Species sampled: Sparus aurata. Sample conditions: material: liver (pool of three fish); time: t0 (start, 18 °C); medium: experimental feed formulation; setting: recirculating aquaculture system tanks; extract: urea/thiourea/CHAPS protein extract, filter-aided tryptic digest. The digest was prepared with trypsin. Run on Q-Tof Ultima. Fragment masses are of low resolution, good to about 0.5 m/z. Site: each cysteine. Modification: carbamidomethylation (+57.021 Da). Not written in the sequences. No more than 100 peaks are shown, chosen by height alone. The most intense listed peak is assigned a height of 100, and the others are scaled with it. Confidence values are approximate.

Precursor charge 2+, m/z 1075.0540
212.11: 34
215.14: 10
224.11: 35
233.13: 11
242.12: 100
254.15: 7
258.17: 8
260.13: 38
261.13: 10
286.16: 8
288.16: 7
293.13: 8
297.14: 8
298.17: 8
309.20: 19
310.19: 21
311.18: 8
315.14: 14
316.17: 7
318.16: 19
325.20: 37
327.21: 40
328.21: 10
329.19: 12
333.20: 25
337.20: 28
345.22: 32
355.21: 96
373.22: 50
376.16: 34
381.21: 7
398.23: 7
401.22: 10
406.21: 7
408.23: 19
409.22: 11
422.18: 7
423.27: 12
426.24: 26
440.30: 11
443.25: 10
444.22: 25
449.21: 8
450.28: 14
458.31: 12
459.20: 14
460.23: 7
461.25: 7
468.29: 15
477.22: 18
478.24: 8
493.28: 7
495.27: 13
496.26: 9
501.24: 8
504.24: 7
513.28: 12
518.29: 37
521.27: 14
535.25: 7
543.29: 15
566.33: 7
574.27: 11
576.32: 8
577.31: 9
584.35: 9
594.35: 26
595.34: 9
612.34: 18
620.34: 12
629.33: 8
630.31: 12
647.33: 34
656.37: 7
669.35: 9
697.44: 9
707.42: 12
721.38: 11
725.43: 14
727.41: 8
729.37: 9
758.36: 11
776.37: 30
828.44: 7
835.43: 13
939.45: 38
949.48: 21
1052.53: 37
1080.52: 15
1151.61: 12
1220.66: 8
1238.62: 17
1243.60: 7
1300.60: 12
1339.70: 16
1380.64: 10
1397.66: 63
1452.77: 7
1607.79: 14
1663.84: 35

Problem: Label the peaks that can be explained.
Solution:
b3-H2O	242.12
b3	260.13
y2-H2O	315.14
y2	333.20
a4	345.22
b4-H2O	355.21
b4	373.22
y3-H2O	443.25
y3-NH3	444.22
a5	458.31
y3	461.25
b5-H2O	468.29
y4-NH3	501.24
y4	518.29
b6-NH3	566.33
y9 2+	576.32
y5-H2O	629.33
y5-NH3	630.31
y5	647.33
a7	669.35
b7	697.44
y6-H2O	758.36
y6	776.37
y7	939.45
y8	1052.53
b11-NH3	1080.52
y9	1151.61
y10-H2O	1220.66
y10	1238.62
y11	1339.70
y12	1452.77
y14	1663.84

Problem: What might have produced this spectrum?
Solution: GTTIIPNLTSVLYEEGQWK
Match confidence: confident